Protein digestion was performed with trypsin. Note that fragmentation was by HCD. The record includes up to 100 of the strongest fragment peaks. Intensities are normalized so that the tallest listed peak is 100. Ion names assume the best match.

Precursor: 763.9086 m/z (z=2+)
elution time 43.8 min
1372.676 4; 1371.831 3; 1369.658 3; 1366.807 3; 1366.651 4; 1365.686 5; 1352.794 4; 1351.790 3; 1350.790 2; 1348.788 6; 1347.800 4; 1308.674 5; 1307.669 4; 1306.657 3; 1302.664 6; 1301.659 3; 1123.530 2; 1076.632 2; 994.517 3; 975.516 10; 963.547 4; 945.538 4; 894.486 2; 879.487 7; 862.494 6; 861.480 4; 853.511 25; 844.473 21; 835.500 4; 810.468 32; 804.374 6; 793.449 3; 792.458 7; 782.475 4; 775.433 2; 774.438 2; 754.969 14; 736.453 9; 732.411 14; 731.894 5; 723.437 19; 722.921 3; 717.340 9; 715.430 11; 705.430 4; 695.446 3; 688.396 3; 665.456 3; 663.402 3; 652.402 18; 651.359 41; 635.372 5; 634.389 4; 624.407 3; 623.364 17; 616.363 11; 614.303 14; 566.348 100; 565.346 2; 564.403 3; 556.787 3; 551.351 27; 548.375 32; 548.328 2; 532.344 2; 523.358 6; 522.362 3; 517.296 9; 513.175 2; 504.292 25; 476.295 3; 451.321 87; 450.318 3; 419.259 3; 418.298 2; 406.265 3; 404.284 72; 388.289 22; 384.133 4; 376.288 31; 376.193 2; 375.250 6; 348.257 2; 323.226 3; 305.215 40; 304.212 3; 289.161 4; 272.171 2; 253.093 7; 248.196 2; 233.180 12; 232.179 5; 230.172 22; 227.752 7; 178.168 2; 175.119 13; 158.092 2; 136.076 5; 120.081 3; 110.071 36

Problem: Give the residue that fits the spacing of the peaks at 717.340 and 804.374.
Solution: The gap equals 87.034 and corresponds to serine (S), which has a residue mass of 87.032.

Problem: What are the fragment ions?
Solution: 451.32 y1 | 566.35 y2 | 717.34 y3 | 804.37 y4 | 1123.53 y7 | 404.28 b1 | 551.35 b2 | 652.40 b3 | 723.44 b4 | 810.47 b5 | 634.39 b3-H2O | 705.43 b4-H2O | 792.46 b5-H2O | 376.29 a1 | 523.36 a2 | 624.41 a3 | 695.45 a4 | 782.48 a5 | 120.08 immonium F | 305.22 intact tag

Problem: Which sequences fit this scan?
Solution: (tmtpro)-VFTASC(triox)DK(tmtpro)
ID confidence: 90%